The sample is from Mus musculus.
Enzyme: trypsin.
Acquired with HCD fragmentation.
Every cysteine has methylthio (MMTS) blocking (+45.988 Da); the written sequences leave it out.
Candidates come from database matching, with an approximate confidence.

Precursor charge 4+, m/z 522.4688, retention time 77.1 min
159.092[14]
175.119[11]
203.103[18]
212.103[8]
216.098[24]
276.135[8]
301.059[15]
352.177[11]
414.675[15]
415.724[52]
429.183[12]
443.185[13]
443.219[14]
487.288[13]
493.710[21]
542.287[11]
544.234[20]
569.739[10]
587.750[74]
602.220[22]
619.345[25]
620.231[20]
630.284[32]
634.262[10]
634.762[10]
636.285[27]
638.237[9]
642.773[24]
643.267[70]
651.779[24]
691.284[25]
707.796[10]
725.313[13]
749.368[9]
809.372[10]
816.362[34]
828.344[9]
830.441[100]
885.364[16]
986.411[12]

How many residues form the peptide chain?
A total of 19 residues.

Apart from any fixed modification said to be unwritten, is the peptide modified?
No modifications to list.

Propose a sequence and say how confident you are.
1. YGDGGSTFQSTTGHCVHMR | secure

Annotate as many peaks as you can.
y1 = 175.12; internal TT = 203.10; internal QS = 216.10; internal FQ = 276.14; y6(2+) = 414.68; y7(2+) = 443.19; y3 = 443.22; y8(2+) = 493.71; y4 = 542.29; y9(2+) = 544.23; y10(2+) = 587.75; b7-18 = 620.23; b7 = 638.24; y11-18(2+) = 642.77; y11-17(2+) = 643.27; y11(2+) = 651.78; y5 = 691.28; y12(2+) = 725.31; y6 = 828.34; y7 = 885.36; y8 = 986.41